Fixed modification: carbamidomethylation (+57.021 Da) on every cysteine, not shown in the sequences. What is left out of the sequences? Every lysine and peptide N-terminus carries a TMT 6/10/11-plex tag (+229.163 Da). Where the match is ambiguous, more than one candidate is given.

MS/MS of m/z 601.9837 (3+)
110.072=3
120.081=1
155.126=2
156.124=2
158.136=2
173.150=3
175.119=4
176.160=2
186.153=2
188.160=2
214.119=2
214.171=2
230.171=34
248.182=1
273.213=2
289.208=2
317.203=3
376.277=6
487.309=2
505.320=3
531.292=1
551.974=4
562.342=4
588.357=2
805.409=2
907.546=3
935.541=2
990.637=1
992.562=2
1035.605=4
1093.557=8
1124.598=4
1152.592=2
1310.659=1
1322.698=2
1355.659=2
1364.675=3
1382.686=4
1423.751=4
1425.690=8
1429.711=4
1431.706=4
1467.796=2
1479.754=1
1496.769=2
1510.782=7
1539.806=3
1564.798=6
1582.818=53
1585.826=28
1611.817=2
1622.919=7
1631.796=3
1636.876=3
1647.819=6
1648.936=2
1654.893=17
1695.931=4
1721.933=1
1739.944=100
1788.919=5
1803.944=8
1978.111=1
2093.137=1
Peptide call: STCKGCM[Oxidation]EK (probable)
Modifications: oxidation on M7
Formula: C65[13C]12H133N16[15N]3O23S3
Matched intensity: 20%
Cleavages seen: 6 of 8
Protein match: Poly [ADP-ribose] polymerase 1 (PARP1, P09874)
Position in protein: 123-131
Peak identities: 230.171 intact tag, 289.208 a1, 317.203 b1, 376.277 y1, 487.309 y2-H2O, 505.320 y2, 588.357 y3-CH4SO, 805.409 y5-CH4SO, 907.546 a4, 935.541 b4, 992.562 b5, 1124.598 a6, 1152.592 b6, 1322.698 y7-CH4SO, 1364.675 b8-CH4SO, 1423.751 y8-CH4SO, 1803.944 prec

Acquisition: The biological source of the sample is Homo sapiens. Sample details: strain: iPSC line with NKX2-1 GFP and SFTPC tdTomato reporters; material: iPSC-derived alveolar epithelial type 2 cells; genotype: doxycycline-inducible KRAS G12D in AAVS1; extract: whole proteome; tmt mix: doxycycline vs vehicle. For digestion, trypsin was used. Spectrometer: Q Exactive HF-X. The peak lists were processed by MaxQuant, which moves fragments of known charge to their 1+ m/z.